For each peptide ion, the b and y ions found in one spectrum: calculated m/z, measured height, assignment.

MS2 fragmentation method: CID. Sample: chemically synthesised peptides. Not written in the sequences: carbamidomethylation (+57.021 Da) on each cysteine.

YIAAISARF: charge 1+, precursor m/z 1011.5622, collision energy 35
348.19, Intensität 10 = b3
393.22, Intensität 6 = y3
419.23, Intensität 24 = b4
480.26, Intensität 5 = y4
532.31, Intensität 11 = b5
593.34, Intensität 5 = y5
619.34, Intensität 7 = b6
664.38, Intensität 6 = y6
690.38, Intensität 4 = b7
846.48, Intensität 100 = b8
848.50, Intensität 3 = y8

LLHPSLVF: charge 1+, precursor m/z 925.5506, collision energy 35
364.23, Intensität 12 = b3
548.32, Intensität 2 = b5
562.32, Intensität 16 = y5
661.40, Intensität 16 = b6
699.38, Intensität 11 = y6
760.47, Intensität 59 = b7
812.47, Intensität 100 = y7

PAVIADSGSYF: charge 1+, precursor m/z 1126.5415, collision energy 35
381.25, Intensität 7 = b4
452.29, Intensität 15 = b5
560.24, Intensität 3 = y5
567.31, Intensität 58 = b6
654.35, Intensität 15 = b7
675.26, Intensität 8 = y6
711.37, Intensität 23 = b8
746.30, Intensität 18 = y7
798.40, Intensität 51 = b9
859.38, Intensität 23 = y8
958.45, Intensität 6 = y9
961.46, Intensität 100 = b10

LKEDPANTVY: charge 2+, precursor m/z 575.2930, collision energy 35
182.08, Intensität 30 = y1
242.19, Intensität 4 = b2
281.15, Intensität 7 = y2
371.23, Intensität 3 = b3
382.20, Intensität 3 = y3
435.22, Intensität 11 = b8++
484.76, Intensität 100 = b9++
486.26, Intensität 24 = b4
496.24, Intensität 3 = y4
518.75, Intensität 4 = y9++
567.28, Intensität 32 = y5
583.31, Intensität 2 = b5
654.35, Intensität 7 = b6
664.33, Intensität 18 = y6
768.39, Intensität 10 = b7
779.36, Intensität 2 = y7
869.44, Intensität 12 = b8
908.40, Intensität 5 = y8
968.50, Intensität 65 = b9
1036.49, Intensität 1 = y9